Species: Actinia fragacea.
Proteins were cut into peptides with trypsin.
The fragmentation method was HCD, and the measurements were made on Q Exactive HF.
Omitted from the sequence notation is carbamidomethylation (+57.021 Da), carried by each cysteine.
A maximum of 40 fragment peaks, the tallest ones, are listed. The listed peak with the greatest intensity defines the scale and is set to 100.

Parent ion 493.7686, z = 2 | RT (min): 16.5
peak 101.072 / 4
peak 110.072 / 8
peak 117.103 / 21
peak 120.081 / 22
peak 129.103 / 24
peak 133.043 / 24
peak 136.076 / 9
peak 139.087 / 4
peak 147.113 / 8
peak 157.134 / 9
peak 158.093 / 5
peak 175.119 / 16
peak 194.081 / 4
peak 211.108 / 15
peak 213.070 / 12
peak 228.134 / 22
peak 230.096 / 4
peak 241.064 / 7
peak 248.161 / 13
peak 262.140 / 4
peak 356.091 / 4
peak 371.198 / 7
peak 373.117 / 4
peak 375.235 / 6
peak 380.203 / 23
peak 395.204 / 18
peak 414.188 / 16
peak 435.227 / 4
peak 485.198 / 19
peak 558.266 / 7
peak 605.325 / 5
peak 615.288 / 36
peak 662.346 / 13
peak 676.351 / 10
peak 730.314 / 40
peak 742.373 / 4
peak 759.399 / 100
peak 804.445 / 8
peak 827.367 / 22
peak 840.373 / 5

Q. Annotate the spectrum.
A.
m/z 175.119: y1 +R
m/z 375.235: y3 +SL
m/z 605.325: y5 +TE
m/z 662.346: y6 +G
m/z 759.399: y7 +P
m/z 380.203: y7^2
m/z 228.134: b2 +VQ
m/z 158.093: y1-NH3
m/z 742.373: y7-NH3
m/z 371.198: y7-H2O^2
m/z 435.227: y8-H2O^2
m/z 211.108: b2-NH3
m/z 101.072: Imm-Q

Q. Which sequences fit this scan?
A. VQPGTESLR 0.99